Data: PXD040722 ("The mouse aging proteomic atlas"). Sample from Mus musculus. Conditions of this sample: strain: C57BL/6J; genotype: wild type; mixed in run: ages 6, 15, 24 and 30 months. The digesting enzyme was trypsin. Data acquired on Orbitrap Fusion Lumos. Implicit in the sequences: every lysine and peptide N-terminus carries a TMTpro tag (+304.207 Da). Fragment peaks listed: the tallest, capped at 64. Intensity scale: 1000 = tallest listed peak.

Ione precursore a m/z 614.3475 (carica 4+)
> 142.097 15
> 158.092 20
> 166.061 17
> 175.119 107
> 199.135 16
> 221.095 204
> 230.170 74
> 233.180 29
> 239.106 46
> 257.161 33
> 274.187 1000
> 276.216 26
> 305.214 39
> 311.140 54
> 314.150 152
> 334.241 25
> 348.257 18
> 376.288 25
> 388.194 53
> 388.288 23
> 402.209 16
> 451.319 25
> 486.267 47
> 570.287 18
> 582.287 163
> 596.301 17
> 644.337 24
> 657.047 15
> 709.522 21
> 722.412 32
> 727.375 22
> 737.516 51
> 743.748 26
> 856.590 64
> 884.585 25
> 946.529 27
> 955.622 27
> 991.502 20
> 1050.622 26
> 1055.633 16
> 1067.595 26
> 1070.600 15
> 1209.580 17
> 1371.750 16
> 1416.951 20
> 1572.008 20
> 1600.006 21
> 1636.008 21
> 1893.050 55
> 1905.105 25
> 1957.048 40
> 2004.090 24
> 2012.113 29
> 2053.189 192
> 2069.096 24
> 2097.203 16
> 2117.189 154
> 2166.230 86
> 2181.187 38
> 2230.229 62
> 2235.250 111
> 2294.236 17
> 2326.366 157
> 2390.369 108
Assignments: y1 +R at 175.119 | y2 +V at 274.187 | y4 +PD at 486.267 | y6 +GT at 644.337 | b1 +K at 737.516 | b2 +F at 884.585 | b3 +A at 955.622 | b9^3+ at 657.047 | b11 +PD at 2181.187 | y1-NH3 at 158.092 | y2-NH3 at 257.161 | y5-NH3 at 570.287 | y7-CH4SO at 727.375 | b6-CH4SO at 1600.006 | b9-CH4SO at 1905.105 | b11-CH4SO at 2117.189 | a1 at 709.522 | a2 at 856.590 | cleaved tag at 305.214
Best match: KFAM(+15.99)KEM(+15.99)GTPDVR
Confidence: almost certain, 99%
Could also be: none
Chemical formula: C89[13C]21H183N21[15N]6O30S2
Monoisotopic mass: 2453.3592 Da
Mass error: +0.7 ppm
Backbone bonds with an ion: 7 of 12
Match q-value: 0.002
Protein's organism: Mus musculus
Precursor neutral mass: 2453.361 Da